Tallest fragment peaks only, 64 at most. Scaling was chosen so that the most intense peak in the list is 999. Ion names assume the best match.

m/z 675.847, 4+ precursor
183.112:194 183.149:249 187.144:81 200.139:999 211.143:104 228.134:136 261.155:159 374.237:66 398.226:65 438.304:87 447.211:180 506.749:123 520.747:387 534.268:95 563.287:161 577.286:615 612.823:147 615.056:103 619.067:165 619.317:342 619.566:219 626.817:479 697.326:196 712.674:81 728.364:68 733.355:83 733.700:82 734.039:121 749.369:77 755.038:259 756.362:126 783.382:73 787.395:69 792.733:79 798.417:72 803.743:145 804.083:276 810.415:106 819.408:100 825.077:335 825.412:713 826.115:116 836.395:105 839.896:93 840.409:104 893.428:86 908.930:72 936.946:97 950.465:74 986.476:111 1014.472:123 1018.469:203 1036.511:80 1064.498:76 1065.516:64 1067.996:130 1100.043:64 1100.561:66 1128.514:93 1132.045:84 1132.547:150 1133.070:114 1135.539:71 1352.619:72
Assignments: 261.155 [y(3)], 374.237 [y(4)], 534.268 [y(5)], 697.326 [y(6)], 810.415 [y(7)], 1014.472 [y(9)], 1128.514 [y(10)], 1352.619 [y(12)], 733.355 [y(13) 2+], 839.896 [y(15) 2+], 936.946 [y(17) 2+], 1018.469 [y(18) 2+], 1067.996 [y(19) 2+], 1132.045 [y(20) 2+], 755.038 [y(20) 3+], 792.733 [y(21) 3+], 825.077 [y(22) 3+], 619.067 [y(22) 4+], 228.134 [b(2)], 986.476 [y(18)-CH4SO 2+], 200.139 [a(2)], 438.304 [int PIKV], 619.317 [y(22) 4+ iso1], 619.566 [y(22) 4+ iso2], 825.412 [y(22) 3+ iso1], 1132.547 [y(20) 2+ iso1]
Candidates, best first:
1. NLPIKVYGHNVISHNGM(+15.99)IYC(+57.02)LGGK	99%
Backbone bonds with an ion: 16 of 23 | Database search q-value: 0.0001 | From protein: Kelch-like protein 41 (Klhl41, A2AUC9) | Taxon: Mus musculus | Residues whose order the peaks leave open: N1-L2, G8-H9, N10-V11, S13-H14, G16-M17, G22-K24

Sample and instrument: organism=Mus musculus. Sample details: material: tibialis anterior muscle (pooled); extract: diGly (K-ε-GG) ubiquitin remnant peptide enrichment. Digested with trypsin. The spectra come from Orbitrap Fusion Lumos, and fragmentation was by HCD.